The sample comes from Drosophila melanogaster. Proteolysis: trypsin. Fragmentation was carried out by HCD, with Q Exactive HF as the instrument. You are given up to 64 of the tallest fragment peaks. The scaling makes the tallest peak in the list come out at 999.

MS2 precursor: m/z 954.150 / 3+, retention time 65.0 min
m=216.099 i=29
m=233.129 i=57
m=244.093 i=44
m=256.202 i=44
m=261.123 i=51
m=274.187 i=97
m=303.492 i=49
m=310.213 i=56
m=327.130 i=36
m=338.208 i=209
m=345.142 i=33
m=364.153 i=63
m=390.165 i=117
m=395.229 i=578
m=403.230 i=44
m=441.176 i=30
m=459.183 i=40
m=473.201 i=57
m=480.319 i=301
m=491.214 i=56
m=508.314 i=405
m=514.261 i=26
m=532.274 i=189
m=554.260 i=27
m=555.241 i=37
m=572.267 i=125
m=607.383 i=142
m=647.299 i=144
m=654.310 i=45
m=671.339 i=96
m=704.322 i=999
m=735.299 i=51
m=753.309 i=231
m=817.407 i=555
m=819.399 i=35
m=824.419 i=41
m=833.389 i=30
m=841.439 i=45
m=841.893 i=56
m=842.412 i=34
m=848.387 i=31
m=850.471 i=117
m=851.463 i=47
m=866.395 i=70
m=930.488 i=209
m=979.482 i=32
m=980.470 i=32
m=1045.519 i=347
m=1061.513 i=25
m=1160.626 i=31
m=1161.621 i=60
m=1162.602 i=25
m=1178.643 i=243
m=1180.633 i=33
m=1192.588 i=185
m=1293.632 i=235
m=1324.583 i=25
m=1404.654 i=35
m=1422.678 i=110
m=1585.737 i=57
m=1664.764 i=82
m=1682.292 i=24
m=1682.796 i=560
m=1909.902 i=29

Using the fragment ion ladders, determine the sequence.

Precursor m/z = 954.150, charge = 3+, neutral mass = 2859.428 Da.

y series read C-terminus first; origin at water plus a proton (19.018):
y2 274.187: +255.169 = possibly R + V (order not shown)
y3 403.230: +129.043 = E
y4 532.274: +129.044 = E
y5 647.299: +115.025 = D
y6 704.322: +57.023 = G
y7 817.407: +113.085 = L/I
y8 930.488: +113.081 = L/I
y9 1045.519: +115.031 = D
y10 1192.588: +147.069 = F
y11 1293.632: +101.044 = T
y12 1422.678: +129.046 = E
y13 1585.737: +163.059 = Y
y14 1682.796: +97.059 = P
The last y ion falls 1177.64 short of MH+, which corresponds to an unassigned stretch

Stepping through the b ions from the N-terminus, beginning from a proton (1.007):
b ion 338.208: +337.201 = an unassigned stretch
b ion 395.229: +57.021 = G
b ion 508.314: +113.085 = L/I
b ion 607.383: +99.069 = V
b ion 850.471: +243.088 = possibly D + Q, or E + N, or G + W (order not shown)
b ion 1178.643: +328.172 = an unassigned stretch

Together the steps give <gap 337.201>GLV<gap 243.088><gap 328.172>PYETFDLLGDEE<gap 255.169>, with each open stretch written as its mass. Mass does not tell L from I, so L stands for either.

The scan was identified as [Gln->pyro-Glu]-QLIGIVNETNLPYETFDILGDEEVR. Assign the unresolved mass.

- [Gln->pyro-Glu]-QLI: calculated 337.200, observed 337.201
- NE: calculated 243.086, observed 243.088
- TNL: calculated 328.175, observed 328.172
- VR: calculated 255.170, observed 255.169
Calculated mass 2859.418 Da; observed 2859.428 Da.

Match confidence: 99%
Ion assignments: 216.099 [int(TN)], 233.129 [int(PY-CO)], 244.093 [int(NE)], 261.123 [int(PY)], 274.187 [y2], 310.213 [a3], 327.130 [int(NET-H2O)], 338.208 [b3], 345.142 [int(NET)], 364.153 [int(TFD)], 390.165 [int(PYE)], 395.229 [b4], 403.230 [y3], 459.183 [int(NETN)], 480.319 [a5], 491.214 [int(PYET)], 508.314 [b5], 514.261 [y4-H2O], 532.274 [y4], 607.383 [b6], 647.299 [y5], 704.322 [y6], 753.309 [int(PYETFD)], 817.407 [y7], 833.389 [y14-NH3++], 841.893 [y14++], 850.471 [b8], 930.488 [y8], 1045.519 [y9], 1061.513 [y18-H2O++], 1160.626 [b11-H2O], 1161.621 [b11-NH3], 1178.643 [b11], 1192.588 [y10], 1293.632 [y11], 1404.654 [y12-H2O], 1422.678 [y12], 1585.737 [y13], 1682.796 [y14]